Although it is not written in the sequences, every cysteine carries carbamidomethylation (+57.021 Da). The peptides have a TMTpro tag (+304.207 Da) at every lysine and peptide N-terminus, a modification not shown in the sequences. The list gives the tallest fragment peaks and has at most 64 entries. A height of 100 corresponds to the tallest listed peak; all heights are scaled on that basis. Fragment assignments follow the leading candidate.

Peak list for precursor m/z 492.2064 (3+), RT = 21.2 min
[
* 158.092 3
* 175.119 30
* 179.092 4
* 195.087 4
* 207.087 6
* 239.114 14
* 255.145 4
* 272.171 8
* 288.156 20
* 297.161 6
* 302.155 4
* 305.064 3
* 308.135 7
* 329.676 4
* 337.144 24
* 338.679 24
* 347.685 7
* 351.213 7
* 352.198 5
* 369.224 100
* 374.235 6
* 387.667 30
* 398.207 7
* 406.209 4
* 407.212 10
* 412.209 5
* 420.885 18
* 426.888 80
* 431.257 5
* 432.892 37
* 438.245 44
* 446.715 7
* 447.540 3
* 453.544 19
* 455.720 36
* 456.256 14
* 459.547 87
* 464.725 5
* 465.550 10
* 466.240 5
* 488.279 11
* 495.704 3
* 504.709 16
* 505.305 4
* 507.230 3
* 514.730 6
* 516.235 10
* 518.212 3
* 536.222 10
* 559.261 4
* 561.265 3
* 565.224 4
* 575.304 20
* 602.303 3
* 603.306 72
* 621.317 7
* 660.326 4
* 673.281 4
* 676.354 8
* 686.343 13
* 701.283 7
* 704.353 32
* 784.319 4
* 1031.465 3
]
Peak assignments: y3 = 369.224, prec-H3PO4^3 = 459.547, b4-H3PO4 = 603.306, y4-H3PO4 = 438.245, b5-H3PO4 = 704.353, y1 = 175.119, y6^2 = 387.667, y6-H3PO4^2 = 338.679, y5^2 = 337.144, y5-H3PO4 = 575.304, y5-H3PO4^2 = 288.156, b7-H3PO4^2 = 504.709, internal TH = 239.114, b3-H3PO4 = 488.279, y4 = 536.222, y6-H3PO4 = 676.354, y2 = 272.171, b4 = 701.283, y3-H2O = 351.213, y3-NH3 = 352.198, b2-H3PO4 = 431.257, y5 = 673.281, b5-H2O = 784.319, y2-NH3 = 255.145, y4-H2O = 518.212, internal HS[Phospho] = 305.064, y1-NH3 = 158.092
Peptide candidates:
- S[Phospho]GGDTHS[Phospho]PPR: 0.99
Mass error: -0.1 ppm | Bond coverage: 6 of 9 | Protein match: SLIT-ROBO Rho GTPase-activating protein 3 (SRGAP3, O43295) | Residues: 868-877 | Organism: Homo sapiens | Precursor neutral mass: 1473.597 Da | Order not fixed by the main ion series: S1-D4

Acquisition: Sample source (organism): Homo sapiens. Sample details: run type: fraction series; extract: Fe-NTA phosphopeptide enrichment; fraction: 5. Cleavage enzyme: trypsin. The mass spectrometer used was Orbitrap Ascend, with HCD as the fragmentation method.